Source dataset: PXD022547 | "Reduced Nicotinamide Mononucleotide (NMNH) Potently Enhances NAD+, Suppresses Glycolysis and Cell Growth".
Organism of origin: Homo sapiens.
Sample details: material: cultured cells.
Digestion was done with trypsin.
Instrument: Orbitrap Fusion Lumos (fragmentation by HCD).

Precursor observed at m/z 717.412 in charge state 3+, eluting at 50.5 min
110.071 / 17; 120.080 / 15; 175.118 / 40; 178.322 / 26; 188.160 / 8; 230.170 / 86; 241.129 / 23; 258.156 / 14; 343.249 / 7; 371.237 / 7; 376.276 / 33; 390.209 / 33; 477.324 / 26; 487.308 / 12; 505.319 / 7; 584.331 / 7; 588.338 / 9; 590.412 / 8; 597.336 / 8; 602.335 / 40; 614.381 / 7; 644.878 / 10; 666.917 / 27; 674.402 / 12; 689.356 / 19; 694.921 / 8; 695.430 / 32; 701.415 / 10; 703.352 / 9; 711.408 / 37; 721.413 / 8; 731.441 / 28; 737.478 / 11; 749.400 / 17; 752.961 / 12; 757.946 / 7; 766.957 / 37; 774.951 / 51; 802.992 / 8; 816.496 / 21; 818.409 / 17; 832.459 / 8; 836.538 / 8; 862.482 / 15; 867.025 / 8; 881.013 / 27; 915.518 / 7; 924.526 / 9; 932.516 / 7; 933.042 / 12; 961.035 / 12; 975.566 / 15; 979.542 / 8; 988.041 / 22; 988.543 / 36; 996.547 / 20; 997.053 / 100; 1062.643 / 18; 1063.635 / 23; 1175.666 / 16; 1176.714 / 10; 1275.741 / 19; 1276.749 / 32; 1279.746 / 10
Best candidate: EK(tmt)DFLLK(tmt)EAVESQR [99%]
PTMs: a TMT 6/10/11-plex tag on K2 and a TMT 6/10/11-plex tag on K7; Calculated mass: 2149.2149 Da; Explained intensity: 54%; Bond coverage: 13 of 13; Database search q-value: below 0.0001; Protein match: Alpha-taxilin (TXLNA, P40222); Organism: Homo sapiens
Peak annotations: y1 = 175.118; y3 = 390.209; y6 = 689.356; y7 = 818.409; y8 = 1175.666; y8²⁺ = 588.338; y9²⁺ = 644.878; y10²⁺ = 701.415; y11²⁺ = 774.951; y12²⁺ = 832.459; y13³⁺ = 674.402; b2 = 487.308; b3 = 602.335; b4 = 749.400; b5 = 862.482; b6 = 975.566; b7²⁺ = 666.917; b8²⁺ = 731.441; b9²⁺ = 766.957; b10²⁺ = 816.496; b11²⁺ = 881.013; b12²⁺ = 924.526; b13²⁺ = 988.543; b3-H2O = 584.331; b9-H2O²⁺ = 757.946; b12-H2O²⁺ = 915.518; b13-H2O²⁺ = 979.542; precursor-H2O³⁺ = 711.408; immonium F = 120.080; cleaved tag = 230.170